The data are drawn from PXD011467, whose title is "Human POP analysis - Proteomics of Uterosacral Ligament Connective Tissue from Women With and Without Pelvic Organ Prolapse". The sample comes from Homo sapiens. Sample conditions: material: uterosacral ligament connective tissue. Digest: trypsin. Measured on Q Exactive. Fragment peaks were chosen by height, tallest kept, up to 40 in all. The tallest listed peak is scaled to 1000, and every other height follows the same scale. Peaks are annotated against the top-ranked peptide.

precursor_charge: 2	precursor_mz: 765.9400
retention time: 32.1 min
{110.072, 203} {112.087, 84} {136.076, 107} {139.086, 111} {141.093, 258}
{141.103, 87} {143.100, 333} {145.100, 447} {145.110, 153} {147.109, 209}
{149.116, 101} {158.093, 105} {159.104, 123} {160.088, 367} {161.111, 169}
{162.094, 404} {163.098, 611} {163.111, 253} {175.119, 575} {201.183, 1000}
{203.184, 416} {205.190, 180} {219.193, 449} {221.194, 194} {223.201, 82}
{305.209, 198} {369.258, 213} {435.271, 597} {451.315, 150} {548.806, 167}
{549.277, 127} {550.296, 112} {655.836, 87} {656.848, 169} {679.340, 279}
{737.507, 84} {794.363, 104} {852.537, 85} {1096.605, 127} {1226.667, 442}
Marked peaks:
* 175.119 = y1
* 435.271 = y3
* 550.296 = y4
* 679.340 = y5
* 794.363 = y6
* 737.507 = b1
* 852.537 = b2
* 1096.605 = b4
* 548.806 = b4²⁺
* 158.093 = y1-NH3
* 112.087 = Imm-R-NH3
* 305.209 = whole tag
Best match: [iTRAQ8plex]-K[iTRAQ8plex]DEDLFR (0.99)
Modified residues: an iTRAQ 8-plex tag on the N-terminus and an iTRAQ 8-plex tag on K1 | Elemental formula: C54[13C]14H111N17[15N]2O20 | Error: -0.6 ppm | Explained intensity: 25% | Backbone bonds with an ion: 5 of 6 | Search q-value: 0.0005 | Order not shown by the fragments: L5-F6